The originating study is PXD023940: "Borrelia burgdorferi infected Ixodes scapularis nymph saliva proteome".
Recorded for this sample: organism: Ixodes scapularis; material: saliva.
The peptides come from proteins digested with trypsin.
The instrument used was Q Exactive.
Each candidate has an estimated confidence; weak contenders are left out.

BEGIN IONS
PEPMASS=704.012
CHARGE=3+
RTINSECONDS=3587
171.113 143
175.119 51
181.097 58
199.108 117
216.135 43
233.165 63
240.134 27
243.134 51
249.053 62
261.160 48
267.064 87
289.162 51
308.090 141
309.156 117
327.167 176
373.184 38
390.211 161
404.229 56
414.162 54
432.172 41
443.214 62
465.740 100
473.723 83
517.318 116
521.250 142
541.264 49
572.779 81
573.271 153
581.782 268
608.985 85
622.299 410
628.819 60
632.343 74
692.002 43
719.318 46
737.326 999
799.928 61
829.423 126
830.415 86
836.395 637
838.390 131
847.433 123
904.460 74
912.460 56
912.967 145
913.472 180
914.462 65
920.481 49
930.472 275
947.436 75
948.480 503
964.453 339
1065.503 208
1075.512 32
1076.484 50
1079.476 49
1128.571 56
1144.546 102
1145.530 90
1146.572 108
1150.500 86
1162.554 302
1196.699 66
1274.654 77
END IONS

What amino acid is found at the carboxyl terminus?
Arginine (R).

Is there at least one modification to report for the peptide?
Yes, the peptide carries deamidation on N5.

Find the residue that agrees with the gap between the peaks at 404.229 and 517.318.
Observed difference: 113.089. Matching residue: leucine or isoleucine (L/I). Residue mass: 113.084.

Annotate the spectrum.
171.11: int TP-CO
175.12: y1
181.10: int TP-H2O
199.11: int TP
233.17: int FL-CO
240.13: b2-NH3
261.16: int FL
289.16: y2
309.16: int PTQ-H2O
327.17: int PTQ
373.18: y3-NH3
390.21: y3
404.23: b3
465.74: b9-H2O++
473.72: y8-H2O++
517.32: b4
521.25: y4
541.26: int PTQVD
572.78: y10-H2O++
573.27: y10-NH3++
581.78: y10++
622.30: y5
628.82: b12-H2O++
632.34: b5
719.32: y6-H2O
737.33: y6
829.42: b8-H2O
830.42: b8-NH3
836.40: y7
847.43: b8
920.48: a9
930.47: b9-H2O
947.44: y8-NH3
948.48: b9
964.45: y8
1065.50: y9
1128.57: b11-H2O
1144.55: y10-H2O
1145.53: y10-NH3
1146.57: b11
1162.55: y10

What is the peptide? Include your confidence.
KQFLN(deam)GGTTPTQVDTMTNR - almost certain, 98%

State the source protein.
Putative serine proteinase inhibitor (A0A4D5S348, Ixodes scapularis), residues 212 to 230 (other genes whose proteins hold it: 1).

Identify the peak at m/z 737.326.
At m/z 737.326 the ion is y6, which denotes the last 6 residues (DTMTNR), charge 1+.